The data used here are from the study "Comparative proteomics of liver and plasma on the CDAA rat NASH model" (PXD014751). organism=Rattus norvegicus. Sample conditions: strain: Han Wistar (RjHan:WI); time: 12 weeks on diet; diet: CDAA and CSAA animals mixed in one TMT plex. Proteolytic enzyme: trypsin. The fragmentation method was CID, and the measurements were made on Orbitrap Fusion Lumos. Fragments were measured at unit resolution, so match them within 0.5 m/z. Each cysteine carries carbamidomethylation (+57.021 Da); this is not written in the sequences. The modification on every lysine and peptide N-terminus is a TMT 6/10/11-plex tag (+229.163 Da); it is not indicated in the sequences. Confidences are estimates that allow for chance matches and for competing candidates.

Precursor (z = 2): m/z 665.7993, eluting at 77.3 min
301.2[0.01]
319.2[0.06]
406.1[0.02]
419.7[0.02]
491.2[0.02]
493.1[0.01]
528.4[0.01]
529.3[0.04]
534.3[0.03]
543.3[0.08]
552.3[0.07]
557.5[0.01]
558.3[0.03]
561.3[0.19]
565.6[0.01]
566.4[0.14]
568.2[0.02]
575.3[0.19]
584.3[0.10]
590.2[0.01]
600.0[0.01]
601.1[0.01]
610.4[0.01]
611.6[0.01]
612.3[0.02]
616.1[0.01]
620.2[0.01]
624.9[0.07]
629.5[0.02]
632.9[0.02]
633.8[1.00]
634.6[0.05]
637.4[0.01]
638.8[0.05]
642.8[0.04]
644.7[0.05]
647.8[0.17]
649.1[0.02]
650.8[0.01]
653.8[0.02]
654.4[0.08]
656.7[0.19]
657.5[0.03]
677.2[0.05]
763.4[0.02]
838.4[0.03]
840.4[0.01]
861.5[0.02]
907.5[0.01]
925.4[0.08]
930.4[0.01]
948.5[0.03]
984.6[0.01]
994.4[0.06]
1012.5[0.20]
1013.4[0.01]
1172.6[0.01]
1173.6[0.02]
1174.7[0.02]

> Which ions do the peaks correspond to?
319.2: y(2)+, 677.2: y(6)+, 654.4: b(3)+, 838.4: b(5)+, 925.4: b(6)+, 1012.5: b(7)+, 575.3: b(8)++, 994.4: b(7)-H2O+, 566.4: b(8)-H2O++, 656.7: prec-H2O++, 1013.4: b(7)+ isotope

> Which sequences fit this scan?
NM(ox)YPSSSHY
Posterior probability: 99%
Close rivals: none in contention